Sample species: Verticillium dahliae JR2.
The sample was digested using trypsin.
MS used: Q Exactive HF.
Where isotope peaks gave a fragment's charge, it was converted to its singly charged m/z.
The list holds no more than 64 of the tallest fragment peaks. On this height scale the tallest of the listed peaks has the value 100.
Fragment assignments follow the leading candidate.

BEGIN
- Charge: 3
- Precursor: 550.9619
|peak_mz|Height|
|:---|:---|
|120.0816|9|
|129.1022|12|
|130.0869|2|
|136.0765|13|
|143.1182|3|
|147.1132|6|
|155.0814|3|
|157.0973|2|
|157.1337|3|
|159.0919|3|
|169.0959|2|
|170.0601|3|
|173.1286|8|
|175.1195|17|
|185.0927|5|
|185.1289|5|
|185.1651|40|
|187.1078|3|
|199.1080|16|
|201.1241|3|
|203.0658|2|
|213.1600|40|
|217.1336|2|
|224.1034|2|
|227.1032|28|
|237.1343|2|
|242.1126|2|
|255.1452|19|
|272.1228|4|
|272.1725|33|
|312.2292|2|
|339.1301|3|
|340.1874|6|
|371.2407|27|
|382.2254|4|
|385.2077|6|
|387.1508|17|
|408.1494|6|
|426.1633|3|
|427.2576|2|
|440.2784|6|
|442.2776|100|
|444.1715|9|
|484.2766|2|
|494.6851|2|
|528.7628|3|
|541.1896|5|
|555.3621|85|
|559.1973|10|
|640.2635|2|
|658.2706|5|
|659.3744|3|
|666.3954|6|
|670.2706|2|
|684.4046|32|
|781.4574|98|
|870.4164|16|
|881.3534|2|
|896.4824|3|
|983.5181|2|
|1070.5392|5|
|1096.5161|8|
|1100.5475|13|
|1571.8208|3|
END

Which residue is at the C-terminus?
Arginine [R].

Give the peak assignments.
155.0814 -> int. GP, 157.0973 -> int. PS-CO, 157.1337 -> int. LA-CO, 175.1195 -> y1+, 185.0927 -> int. PS, 185.1289 -> int. LA, 185.1651 -> a2+, 199.1080 -> int. PE-CO, 203.0658 -> int. SD, 213.1600 -> b2+, 224.1034 -> int. GPS-H2O, 227.1032 -> int. PE, 242.1126 -> int. GPS, 255.1452 -> y2-NH3+, 272.1228 -> int. VDG, 272.1725 -> y2+, 312.2292 -> b3+, 340.1874 -> int. PEL, 371.2407 -> y3+, 382.2254 -> y7-H2O++, 385.2077 -> int. LVDG, 387.1508 -> int. PSSD, 427.2576 -> b4+, 442.2776 -> y4+, 484.2766 -> b5+, 555.3621 -> y5+, 666.3954 -> y6-H2O+, 684.4046 -> y6+, 781.4574 -> y7+, 870.4164 -> b9+, 896.4824 -> y8+, 983.5181 -> y9+, 1070.5392 -> y10+, 1096.5161 -> b11+

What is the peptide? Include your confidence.
- VLVDGPSSDPELAVPR (99%)

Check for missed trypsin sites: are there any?
No missed sites.